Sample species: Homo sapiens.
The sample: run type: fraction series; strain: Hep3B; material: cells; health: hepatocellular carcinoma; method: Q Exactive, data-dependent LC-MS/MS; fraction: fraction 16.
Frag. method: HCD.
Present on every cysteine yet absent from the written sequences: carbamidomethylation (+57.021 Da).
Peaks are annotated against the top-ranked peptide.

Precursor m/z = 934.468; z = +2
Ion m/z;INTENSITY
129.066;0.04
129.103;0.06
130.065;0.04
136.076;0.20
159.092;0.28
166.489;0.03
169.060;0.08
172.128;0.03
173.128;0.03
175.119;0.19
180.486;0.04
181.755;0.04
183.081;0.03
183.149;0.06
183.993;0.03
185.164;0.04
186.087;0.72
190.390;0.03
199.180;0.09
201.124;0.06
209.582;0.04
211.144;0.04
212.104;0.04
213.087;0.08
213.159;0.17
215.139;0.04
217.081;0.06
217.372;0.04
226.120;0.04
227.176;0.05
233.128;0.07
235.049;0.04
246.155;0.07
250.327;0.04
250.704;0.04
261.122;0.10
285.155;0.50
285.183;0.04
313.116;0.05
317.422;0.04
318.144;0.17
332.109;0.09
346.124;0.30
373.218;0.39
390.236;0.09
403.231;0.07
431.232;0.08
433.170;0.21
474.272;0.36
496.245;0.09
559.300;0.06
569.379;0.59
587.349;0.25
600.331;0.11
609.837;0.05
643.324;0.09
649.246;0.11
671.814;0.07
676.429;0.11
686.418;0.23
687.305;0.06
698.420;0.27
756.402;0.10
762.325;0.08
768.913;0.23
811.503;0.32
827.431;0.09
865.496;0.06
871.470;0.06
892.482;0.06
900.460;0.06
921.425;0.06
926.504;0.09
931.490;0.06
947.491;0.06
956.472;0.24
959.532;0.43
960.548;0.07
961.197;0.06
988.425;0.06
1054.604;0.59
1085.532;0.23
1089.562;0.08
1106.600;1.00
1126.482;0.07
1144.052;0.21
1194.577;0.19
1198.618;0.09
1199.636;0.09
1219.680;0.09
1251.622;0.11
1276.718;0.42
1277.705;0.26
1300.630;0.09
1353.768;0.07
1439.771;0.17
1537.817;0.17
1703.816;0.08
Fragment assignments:
y1: 175.119
y3: 373.218
y4: 474.272
y5: 587.349
y6: 686.418
y8: 959.532
y9: 1106.600
y10: 1219.680
y11: 1276.718
y12: 1439.771
y13^2: 768.913
b2: 217.081
b3: 332.109
b6: 649.246
b7: 762.325
y9-17: 1089.562
int(PYG): 318.144
int(DPYG): 433.170
imm(Y): 136.076
Leading candidate: SEDPYGIFCLVLTPTR
ID confidence: 99%
PTMs: only the fixed ones
Elemental formula: C84H130N20O26S
Monoisotopic mass: 1866.9186 Da
Explained intensity: 35%
Bonds covered: 12 of 15
Protein's organism: Homo sapiens